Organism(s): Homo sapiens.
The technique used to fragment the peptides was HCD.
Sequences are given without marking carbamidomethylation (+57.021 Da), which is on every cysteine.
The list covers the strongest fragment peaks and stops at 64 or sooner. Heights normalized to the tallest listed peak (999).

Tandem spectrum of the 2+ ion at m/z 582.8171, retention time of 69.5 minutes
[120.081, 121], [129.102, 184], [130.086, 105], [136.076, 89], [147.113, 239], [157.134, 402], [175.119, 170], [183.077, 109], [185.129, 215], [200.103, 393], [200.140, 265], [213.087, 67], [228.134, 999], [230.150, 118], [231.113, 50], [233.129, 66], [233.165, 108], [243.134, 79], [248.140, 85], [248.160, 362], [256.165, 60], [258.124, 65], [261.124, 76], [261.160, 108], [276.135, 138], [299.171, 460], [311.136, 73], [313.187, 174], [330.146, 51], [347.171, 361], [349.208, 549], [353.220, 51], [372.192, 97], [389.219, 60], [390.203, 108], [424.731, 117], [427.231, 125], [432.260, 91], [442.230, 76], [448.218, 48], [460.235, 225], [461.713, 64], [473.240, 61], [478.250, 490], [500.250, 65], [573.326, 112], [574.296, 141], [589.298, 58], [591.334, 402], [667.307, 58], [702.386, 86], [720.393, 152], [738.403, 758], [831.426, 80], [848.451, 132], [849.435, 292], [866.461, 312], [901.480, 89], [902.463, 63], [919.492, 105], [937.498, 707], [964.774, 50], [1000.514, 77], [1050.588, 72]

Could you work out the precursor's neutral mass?
Neutral mass: 1163.620 Da; formula: (m/z − 1.00728) × 2.

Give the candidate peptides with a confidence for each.
1. [Carbamyl]-AIAQFIETTK: firm

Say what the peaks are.
y1 147.113, y2 248.160, y3 349.208, y4 478.250, y5 591.334, y6 738.403, y7 866.461, y8 937.498, y9 1050.588, b2 228.134, b3 299.171, b4 427.231, b5 574.296, y1-H2O 129.102, y1-NH3 130.086, y2-H2O 230.150, y4-H2O 460.235, y5-H2O 573.326, y6-H2O 720.393, y7-H2O 848.451, y7-NH3 849.435, y7-H2O++ 424.731, y8-H2O 919.492, b9-H2O 1000.514, a2 200.140, IA-CO internal 157.134, IA internal 185.129, AQ internal 200.103, FI-CO internal 233.165, IE internal 243.134, QF-CO internal 248.140, FI internal 261.160, QF internal 276.135, IAQ internal 313.187, AQF internal 347.171, FIE-H2O internal 372.192, QFI internal 389.219, FIE internal 390.203, imm(F) 120.081

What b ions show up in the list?
b2, b3, b4 and b5.

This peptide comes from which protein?
Tyrosine-protein phosphatase non-receptor type 6 (PTPN6, P29350), residues 511 to 520.

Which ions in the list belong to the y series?
y1, y2, y3, y4, y5, y6, y7, y8 and y9.